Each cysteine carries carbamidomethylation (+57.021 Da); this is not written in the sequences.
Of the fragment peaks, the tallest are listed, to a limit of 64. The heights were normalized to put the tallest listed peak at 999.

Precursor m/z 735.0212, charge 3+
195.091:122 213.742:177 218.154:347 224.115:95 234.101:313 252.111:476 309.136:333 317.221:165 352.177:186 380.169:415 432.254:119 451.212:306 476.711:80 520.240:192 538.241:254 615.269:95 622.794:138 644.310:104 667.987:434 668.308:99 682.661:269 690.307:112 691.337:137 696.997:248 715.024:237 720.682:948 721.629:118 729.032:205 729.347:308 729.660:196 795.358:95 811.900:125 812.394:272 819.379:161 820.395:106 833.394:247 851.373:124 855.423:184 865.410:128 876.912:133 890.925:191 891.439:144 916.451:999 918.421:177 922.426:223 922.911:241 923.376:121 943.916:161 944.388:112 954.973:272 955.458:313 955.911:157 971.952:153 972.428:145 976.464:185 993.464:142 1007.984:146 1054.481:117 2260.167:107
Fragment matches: 218.154 y2 | 317.221 y3 | 432.254 y4 | 819.379 y9 | 916.451 y10 | 833.394 y17²⁺ | 876.912 y18²⁺ | 976.464 y21²⁺ | 696.997 y22³⁺ | 252.111 b3 | 309.136 b4 | 380.169 b5 | 451.212 b6 | 538.241 b7 | 851.373 b10 | 644.310 b14²⁺ | 943.916 b21²⁺ | 993.464 b22²⁺ | 668.308 y14-NH3²⁺ | 234.101 b3-H2O | 520.240 b7-H2O | 224.115 a3 | 352.177 a5 | 729.347 parent-NH3³⁺ | 195.091 GH internal
Peptide: GGHGAASPSEK[Carbamyl]GAHPSGGADDVAK
Chance of being right: 35%
Runners-up: anything else, probability 65%

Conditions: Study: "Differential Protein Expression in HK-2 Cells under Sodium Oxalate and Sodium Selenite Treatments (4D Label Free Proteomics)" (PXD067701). Species of origin: Homo sapiens. Conditions of this sample: strain: HK-2; material: cells; treatment: sodium oxalate. The proteins had been digested by trypsin. MS instrument: Q Exactive | fragmentation: HCD.